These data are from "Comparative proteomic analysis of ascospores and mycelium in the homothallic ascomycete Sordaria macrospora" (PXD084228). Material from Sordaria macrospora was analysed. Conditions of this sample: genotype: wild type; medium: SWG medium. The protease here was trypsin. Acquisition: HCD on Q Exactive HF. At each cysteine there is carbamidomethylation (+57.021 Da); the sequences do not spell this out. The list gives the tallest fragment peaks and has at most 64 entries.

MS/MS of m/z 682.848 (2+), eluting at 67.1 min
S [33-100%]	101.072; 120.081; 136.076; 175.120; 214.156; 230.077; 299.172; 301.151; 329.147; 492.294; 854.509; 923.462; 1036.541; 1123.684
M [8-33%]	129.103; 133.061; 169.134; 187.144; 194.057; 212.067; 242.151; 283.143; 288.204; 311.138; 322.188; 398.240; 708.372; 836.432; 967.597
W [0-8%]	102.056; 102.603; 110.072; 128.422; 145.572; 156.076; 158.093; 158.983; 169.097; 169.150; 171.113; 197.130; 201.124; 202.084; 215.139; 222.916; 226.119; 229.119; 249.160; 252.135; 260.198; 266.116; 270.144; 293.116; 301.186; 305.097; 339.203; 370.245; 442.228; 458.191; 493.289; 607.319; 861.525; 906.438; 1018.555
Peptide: (fo)-SNVLSQTDGLFR (likely); S(fo)NVLSQTDGLFR (unlikely)
Too few site-determining ions to place the modification firmly.
Measured neutral mass: 1363.681 Da
Ion assignments, taking the likeliest candidate:
* 101.072 = Q immonium
* 120.081 = F immonium
* 158.093 = y1-NH3
* 171.113 = int(GL)
* 175.120 = y1
* 201.124 = int(LS)
* 202.084 = a2
* 212.067 = b2-H2O
* 230.077 = b2
* 301.151 = a3
* 311.138 = b3-H2O
* 322.188 = y2
* 329.147 = b3
* 442.228 = b4
* 492.294 = y4
* 607.319 = y5
* 708.372 = y6
* 836.432 = y7
* 906.438 = y8-NH3
* 923.462 = y8
* 1036.541 = y9